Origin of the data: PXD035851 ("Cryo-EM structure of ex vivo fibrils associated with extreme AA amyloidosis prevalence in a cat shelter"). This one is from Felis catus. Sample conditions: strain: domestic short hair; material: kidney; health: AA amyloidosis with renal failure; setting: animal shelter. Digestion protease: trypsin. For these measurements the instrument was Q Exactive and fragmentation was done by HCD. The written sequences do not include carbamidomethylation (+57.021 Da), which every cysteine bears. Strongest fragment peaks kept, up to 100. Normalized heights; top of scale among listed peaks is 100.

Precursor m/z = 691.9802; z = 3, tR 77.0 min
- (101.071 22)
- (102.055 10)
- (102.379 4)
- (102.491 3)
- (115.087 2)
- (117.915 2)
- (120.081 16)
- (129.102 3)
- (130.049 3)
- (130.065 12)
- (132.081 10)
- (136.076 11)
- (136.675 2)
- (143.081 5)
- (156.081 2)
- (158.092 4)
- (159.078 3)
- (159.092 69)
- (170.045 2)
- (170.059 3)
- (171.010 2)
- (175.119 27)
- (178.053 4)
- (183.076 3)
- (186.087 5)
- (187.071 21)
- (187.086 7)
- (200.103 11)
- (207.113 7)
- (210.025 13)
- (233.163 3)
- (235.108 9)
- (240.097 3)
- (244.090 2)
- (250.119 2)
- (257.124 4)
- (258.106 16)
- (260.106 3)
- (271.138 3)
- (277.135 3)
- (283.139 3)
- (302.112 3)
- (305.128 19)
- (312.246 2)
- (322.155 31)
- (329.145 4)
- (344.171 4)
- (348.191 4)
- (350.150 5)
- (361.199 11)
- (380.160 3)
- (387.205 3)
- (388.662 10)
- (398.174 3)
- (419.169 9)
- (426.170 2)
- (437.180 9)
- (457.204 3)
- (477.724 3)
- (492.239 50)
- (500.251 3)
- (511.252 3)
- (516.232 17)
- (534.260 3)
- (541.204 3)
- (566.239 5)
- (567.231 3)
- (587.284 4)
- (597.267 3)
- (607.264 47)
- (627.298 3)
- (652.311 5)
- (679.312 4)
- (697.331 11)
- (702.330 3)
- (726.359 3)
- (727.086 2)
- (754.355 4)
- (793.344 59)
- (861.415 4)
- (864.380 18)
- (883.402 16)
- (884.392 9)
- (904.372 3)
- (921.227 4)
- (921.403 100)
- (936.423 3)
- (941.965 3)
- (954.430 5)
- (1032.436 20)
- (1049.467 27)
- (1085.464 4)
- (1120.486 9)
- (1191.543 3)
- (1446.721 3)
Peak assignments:
ion	m/z
Q immonium	101.07
E immonium	102.06
int(AA-CO)	115.09
F immonium	120.08
Y immonium	136.08
int(AA)	143.08
y(1)-NH3	158.09
W immonium	159.09
y(1)	175.12
int(QG)	186.09
int(GE)	187.07
int(AQ)	200.10
int(SF-CO)	207.11
int(SF)	235.11
int(AQG)	257.12
int(AAQ)	271.14
int(WD)	302.11
a(2)	322.16
int(GEAA)	329.15
y(2)-NH3	344.17
int(SFL)	348.19
b(2)	350.15
y(2)	361.20
int(YSF-H2O)	380.16
y(5)-NH3++	388.66
int(YSF)	398.17
b(3)-H2O	419.17
b(3)	437.18
y(3)	492.24
int(YSFL)	511.25
y(8)-H2O++	516.23
b(4)-H2O	566.24
y(4)	607.26
b(5)	697.33
a(6)	726.36
b(6)	754.36
y(5)	793.34
y(6)	864.38
b(7)	883.40
y(7)-NH3	904.37
y(7)	921.40
b(8)-H2O	936.42
b(8)	954.43
y(8)-NH3	1032.44
y(8)	1049.47
y(9)	1120.49
y(10)	1191.54
Peptide matches:
  WYSFLGEAAQGAWDMWR [firm, 99%]
PTMs: none
Chemical formula: C98H128N24O25S
Theoretical neutral mass: 2072.9203 Da
Error: -0.7 ppm
Intensity explained: 78%
Cleavages seen: 14 of 16
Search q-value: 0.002
Termini: one end was not made by the enzyme
Order not shown by the fragments: W1-Y2, F4-L5